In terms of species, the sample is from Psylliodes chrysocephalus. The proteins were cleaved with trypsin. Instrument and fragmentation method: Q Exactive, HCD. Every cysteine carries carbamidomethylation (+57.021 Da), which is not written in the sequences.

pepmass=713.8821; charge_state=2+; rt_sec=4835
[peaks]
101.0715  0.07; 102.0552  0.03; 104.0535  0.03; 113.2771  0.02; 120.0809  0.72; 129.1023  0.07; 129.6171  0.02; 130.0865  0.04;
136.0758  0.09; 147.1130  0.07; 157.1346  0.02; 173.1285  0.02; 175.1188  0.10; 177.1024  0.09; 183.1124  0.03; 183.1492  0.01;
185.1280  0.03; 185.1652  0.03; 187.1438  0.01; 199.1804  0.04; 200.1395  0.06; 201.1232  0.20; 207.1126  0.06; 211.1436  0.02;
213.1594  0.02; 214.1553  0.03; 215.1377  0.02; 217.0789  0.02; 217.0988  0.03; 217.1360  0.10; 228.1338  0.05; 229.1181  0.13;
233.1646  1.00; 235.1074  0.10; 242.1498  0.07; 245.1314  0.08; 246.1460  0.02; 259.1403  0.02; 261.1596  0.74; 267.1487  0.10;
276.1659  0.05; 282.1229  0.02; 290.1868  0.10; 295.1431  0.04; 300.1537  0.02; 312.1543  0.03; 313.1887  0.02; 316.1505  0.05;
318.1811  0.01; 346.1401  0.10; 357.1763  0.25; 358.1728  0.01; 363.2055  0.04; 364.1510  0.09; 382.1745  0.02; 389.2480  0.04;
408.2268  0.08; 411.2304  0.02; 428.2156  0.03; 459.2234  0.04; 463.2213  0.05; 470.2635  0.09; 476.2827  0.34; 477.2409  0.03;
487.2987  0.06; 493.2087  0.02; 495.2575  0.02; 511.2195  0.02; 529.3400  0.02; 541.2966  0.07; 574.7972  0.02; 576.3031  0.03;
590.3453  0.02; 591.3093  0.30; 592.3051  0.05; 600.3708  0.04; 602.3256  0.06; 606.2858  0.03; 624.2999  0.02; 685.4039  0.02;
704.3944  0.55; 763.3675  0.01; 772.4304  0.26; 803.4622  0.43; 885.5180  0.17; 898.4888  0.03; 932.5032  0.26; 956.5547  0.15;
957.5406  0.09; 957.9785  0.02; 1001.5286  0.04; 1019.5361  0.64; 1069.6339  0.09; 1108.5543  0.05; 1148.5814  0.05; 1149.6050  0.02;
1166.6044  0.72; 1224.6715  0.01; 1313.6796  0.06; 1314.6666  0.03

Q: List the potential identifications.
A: LFFSEVIDSLTR (firm)

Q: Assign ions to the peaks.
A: 102.06 E immonium; 120.08 F immonium; 173.13 internal SL-CO; 175.12 y1; 183.11 internal SL-H2O; 185.17 internal VI-CO; 187.14 internal LT-CO; 201.12 internal SL; 207.11 internal FS-CO; 213.16 internal VI; 215.14 internal LT; 217.10 internal FS-H2O; 229.12 internal EV; 233.16 a2; 235.11 internal FS; 259.14 y2-NH3; 261.16 b2; 267.15 internal FF-CO; 276.17 y2; 295.14 internal FF; 316.15 internal SEV; 346.14 internal FSE-H2O; 364.15 internal FSE; 382.17 internal FFS; 389.25 y3; 408.23 b3; 463.22 internal FSEV; 476.28 y4; 495.26 b4; 511.22 internal FFSE; 574.80 y10-H2O²⁺; 591.31 y5; 606.29 b5-H2O; 624.30 b5; 704.39 y6; 803.46 y7; 932.50 y8; 1001.53 y9-H2O; 1019.54 y9; 1166.60 y10; 1313.68 y11

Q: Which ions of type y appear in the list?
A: y1, y2, y3, y4, y5, y6, y7, y8, y9, y10 and y11.

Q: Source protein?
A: Translation initiation factor eIF2B subunit epsilon (PSYICH_LOCUS1660, A0A9P0CI50), residues 476 to 487.

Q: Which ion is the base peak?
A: m/z 233.1646 is a2: the first 2 residues (LF), charge 1+, minus CO.